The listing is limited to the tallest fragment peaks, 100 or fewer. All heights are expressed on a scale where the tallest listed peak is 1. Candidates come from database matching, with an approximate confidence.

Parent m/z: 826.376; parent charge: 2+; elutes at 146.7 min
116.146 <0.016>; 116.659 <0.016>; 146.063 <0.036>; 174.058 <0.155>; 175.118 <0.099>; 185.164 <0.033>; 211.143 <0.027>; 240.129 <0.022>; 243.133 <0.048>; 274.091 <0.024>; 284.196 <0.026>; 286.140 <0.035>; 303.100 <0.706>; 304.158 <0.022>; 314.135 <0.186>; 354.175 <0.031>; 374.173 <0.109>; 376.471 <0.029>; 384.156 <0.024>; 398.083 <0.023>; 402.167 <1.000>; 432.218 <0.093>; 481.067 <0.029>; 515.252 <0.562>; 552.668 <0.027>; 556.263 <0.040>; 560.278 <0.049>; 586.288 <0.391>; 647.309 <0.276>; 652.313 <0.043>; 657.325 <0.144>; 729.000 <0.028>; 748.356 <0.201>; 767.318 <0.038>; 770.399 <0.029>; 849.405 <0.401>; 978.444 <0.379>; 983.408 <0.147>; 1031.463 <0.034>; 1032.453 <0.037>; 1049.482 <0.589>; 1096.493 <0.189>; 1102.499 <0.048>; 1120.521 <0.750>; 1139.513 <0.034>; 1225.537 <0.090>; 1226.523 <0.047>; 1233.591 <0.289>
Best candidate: (carb)-M(ox)EVLAAETTSQQER
Confidence: 90%
Modifications: carbamylation on the N-terminus and oxidation on M1; Share of listed intensity explained: 43%; Bond coverage: 11 of 13; Protein match: Paralemmin-1 (PALM, O75781); Species: Homo sapiens
Explained peaks: 175.118 y1, 284.196 internal-VLA, 304.158 y2, 432.218 y3, 560.278 y4, 647.309 y5, 748.356 y6, 849.405 y7, 978.444 y8, 1031.463 y9-H2O, 1032.453 y9-NH3, 1049.482 y9, 1102.499 y10-H2O, 1120.521 y10, 1233.591 y11

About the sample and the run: The sample was obtained from Homo sapiens. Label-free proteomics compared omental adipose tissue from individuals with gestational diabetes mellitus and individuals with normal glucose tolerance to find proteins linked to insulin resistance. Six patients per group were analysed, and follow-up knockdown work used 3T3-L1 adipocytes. Omental adipose tissue proteins were digested, 15 µg loaded per run, and analysed by label-free LC-MS/MS on a Q Exactive. Sample details: material: omental adipose tissue; method: label-free, Q Exactive. The proteins had been digested by trypsin. Fragmentation: HCD.